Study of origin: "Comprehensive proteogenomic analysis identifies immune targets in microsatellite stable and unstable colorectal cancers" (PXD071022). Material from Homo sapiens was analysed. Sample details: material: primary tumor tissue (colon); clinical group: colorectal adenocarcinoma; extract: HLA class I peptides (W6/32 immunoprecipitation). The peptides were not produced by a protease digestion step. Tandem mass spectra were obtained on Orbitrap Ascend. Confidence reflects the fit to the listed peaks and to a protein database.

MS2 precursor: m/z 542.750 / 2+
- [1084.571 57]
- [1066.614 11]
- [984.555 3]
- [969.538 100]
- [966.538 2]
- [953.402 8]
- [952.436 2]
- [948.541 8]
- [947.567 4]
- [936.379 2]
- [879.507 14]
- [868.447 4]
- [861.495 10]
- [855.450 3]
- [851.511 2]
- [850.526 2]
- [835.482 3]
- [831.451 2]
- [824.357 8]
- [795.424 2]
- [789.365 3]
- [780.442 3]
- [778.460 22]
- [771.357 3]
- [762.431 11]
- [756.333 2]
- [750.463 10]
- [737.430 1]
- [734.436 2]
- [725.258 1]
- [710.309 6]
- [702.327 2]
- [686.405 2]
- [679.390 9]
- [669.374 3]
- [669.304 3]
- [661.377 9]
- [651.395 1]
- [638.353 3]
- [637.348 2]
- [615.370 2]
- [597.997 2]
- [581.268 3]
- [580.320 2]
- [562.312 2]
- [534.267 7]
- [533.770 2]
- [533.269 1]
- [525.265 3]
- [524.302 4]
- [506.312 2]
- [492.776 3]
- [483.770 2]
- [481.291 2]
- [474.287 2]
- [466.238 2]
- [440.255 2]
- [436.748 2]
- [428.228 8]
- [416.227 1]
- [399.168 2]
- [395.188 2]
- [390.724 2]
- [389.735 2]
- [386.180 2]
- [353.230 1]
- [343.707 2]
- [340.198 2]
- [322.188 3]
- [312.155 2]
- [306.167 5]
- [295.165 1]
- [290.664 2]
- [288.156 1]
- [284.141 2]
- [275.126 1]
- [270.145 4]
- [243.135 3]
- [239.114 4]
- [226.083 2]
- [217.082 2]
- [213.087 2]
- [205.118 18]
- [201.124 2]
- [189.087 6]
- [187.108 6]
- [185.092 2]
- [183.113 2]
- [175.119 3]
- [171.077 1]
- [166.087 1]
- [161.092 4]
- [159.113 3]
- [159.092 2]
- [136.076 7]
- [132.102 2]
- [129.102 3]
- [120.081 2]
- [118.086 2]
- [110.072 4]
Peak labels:
| m/z | ion |
|---|---|
| 132.102 | y1 |
| 239.114 | b2 |
| 466.238 | b4 |
| 581.268 | b5 |
| 710.309 | b6 |
| 824.357 | b7 |
| 953.402 | b8 |
| 243.135 | y2-H2O |
| 936.379 | b8-NH3 |
| 110.072 | imm(H) |
Suggested sequence: THNLDENEL (prob. 90%)
Modifications: none | Formula: C44H69N13O19 | Calculated mass: 1083.4833 Da | Cleavages seen: 6 of 8 | From protein: Protein prune homolog 2 (PRUNE2, Q8WUY3) | Protein's organism: Homo sapiens
Probable co-eluting peptide: VPRQPTVTSV/2 at m/z 542.31, with y1 118.086, y2 205.118, y3 306.167, b3 353.230, b4 481.291, b6 679.390, b7 778.460, b8 879.507, b9 966.538, y9 984.555